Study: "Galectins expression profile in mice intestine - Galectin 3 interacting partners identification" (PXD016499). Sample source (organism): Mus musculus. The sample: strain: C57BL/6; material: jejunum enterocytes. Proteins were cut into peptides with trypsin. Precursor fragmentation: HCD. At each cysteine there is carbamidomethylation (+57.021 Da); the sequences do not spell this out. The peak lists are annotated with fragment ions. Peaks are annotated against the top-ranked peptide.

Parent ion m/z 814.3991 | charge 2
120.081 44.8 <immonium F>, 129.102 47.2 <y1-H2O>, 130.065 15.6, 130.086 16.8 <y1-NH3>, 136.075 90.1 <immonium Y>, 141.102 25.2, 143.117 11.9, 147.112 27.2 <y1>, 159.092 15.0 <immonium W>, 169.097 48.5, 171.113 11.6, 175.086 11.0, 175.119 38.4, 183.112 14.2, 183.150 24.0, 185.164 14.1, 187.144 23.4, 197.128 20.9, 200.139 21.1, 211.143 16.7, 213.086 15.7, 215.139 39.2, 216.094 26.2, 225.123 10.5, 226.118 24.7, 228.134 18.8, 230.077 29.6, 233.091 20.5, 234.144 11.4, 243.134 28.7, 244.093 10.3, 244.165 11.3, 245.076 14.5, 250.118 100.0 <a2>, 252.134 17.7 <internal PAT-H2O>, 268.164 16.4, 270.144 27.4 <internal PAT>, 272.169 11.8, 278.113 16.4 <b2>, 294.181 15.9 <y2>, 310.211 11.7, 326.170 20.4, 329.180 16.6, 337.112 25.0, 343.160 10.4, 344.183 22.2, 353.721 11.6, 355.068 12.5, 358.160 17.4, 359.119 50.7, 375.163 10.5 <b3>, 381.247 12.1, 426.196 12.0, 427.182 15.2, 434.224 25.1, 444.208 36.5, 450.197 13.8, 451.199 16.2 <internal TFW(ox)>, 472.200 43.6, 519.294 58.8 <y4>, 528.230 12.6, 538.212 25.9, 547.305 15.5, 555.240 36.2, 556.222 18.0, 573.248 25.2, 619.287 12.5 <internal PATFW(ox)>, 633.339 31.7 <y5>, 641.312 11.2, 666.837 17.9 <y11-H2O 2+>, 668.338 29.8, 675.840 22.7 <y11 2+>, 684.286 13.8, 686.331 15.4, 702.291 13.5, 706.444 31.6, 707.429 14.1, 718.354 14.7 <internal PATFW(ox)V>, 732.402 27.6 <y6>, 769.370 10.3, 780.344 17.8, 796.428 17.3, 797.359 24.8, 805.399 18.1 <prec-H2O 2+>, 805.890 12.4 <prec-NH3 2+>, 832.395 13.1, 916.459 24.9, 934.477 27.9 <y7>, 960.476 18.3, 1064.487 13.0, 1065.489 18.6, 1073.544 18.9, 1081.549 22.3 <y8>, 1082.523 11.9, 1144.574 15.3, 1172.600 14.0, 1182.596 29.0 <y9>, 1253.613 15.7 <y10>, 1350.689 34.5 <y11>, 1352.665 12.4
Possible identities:
- NYPATFW(ox)VNPQFK [90%]
Molecular formula: C79H106N18O20
Error: +0.3 ppm
Share of listed intensity explained: 36%
Backbone bonds with an ion: 10 of 12
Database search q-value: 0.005
Protein match: Calpain-1 catalytic subunit (Capn1, O35350)
Residues: 386-398
Taxon: Mus musculus
Measured neutral mass: 1626.784 Da
Residues whose order the peaks leave open: N1-Y2, P10-Q11